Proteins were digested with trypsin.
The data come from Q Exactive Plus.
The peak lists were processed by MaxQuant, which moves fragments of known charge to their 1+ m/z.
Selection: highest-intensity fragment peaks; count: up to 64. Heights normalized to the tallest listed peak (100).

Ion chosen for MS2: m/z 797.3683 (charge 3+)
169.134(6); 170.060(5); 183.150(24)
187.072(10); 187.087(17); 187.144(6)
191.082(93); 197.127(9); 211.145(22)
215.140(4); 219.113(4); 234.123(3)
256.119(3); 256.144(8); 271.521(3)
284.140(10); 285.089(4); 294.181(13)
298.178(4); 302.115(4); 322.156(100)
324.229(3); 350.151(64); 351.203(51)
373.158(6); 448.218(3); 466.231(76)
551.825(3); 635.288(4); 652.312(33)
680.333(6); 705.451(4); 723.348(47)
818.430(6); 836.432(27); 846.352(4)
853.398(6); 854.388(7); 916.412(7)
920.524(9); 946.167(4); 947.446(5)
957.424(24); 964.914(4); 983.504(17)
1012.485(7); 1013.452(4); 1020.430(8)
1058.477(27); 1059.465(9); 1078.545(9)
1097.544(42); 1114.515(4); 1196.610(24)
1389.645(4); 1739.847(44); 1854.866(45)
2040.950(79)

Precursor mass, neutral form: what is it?
Applying (m/z − 1.00728) × 3 yields 2389.083 Da.

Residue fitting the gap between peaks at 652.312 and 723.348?
Taking the difference yields 71.036, in agreement with alanine (A), residue mass 71.037.

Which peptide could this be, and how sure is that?
YWWDANDDKVNFIAWN(+0.98)GFK, secure

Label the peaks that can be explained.
int(DA) 187.072, y2 294.181, int(WD) 302.115, a2 322.156, b2 350.151, y3 351.203, y4-H2O 448.218, y4 466.231, y5-NH3 635.288, y5 652.312, y6 723.348, y7 836.432, y8 983.504, y9 1097.544, y10 1196.610, y15 1739.847, y16 1854.866, y17 2040.950

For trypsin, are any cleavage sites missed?
n = 1; after K9.

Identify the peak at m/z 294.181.
The m/z 294.181 peak is y2, meaning the last 2 residues (FK), charge 1+.

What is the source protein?
Tetratricopeptide repeat protein (BKM63_04500, A0A1J7BXW9), residues 740 to 758; the same sequence is also encoded elsewhere (other genes: 1).

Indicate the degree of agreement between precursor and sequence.
The calculated value is m/z 797.3674, and the resulting error is +1.1 ppm.